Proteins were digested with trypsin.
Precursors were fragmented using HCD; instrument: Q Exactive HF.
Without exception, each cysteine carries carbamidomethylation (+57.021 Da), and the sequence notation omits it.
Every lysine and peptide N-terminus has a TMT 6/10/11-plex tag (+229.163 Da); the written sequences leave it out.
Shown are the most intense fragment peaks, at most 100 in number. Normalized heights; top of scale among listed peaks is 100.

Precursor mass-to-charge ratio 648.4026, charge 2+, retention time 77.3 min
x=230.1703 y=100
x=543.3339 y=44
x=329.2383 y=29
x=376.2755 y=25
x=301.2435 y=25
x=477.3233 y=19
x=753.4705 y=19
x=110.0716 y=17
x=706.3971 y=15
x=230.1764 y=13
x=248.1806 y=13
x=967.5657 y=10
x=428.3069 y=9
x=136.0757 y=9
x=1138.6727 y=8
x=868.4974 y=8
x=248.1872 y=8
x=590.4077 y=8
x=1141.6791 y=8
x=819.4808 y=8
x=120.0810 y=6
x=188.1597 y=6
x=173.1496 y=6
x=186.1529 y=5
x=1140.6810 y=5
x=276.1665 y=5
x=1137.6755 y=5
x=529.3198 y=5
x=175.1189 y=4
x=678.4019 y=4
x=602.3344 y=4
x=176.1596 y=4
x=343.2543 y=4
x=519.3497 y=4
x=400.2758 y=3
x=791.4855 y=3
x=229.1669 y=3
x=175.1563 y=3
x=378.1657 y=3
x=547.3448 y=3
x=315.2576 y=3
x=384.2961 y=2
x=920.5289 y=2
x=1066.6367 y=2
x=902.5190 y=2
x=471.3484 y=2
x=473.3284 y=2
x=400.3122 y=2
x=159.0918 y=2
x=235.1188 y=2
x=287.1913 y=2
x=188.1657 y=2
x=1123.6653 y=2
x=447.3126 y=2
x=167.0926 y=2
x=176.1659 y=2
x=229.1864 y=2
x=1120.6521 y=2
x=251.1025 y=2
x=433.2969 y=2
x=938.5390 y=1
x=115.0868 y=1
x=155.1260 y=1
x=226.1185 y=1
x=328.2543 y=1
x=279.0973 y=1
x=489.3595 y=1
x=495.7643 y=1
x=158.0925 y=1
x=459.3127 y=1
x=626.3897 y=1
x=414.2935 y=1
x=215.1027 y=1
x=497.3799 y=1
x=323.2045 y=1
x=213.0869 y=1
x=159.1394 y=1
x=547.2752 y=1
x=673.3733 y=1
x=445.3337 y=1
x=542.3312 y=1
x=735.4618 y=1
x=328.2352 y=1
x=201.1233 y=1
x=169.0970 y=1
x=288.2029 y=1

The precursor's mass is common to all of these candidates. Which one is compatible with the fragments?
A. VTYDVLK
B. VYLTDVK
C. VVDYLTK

Answer: C

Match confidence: very high
Fragment matches: immonium Y 136.0757 | VD internal 215.1027 | intact tag 230.1703 | DY-28 internal 251.1025 | DY internal 279.0973 | a(1) 301.2435 | b(1) 329.2383 | y(1) 376.2755 | VDY internal 378.1657 | a(2) 400.3122 | b(2) 428.3069 | y(2)-18 459.3127 | y(2) 477.3233 | b(3) 543.3339 | y(3) 590.4077 | a(4) 678.4019 | b(4) 706.3971 | y(4)-18 735.4618 | y(4) 753.4705 | a(5) 791.4855 | b(5) 819.4808 | y(5) 868.4974 | b(6)-18 902.5190 | b(6) 920.5289 | y(6) 967.5657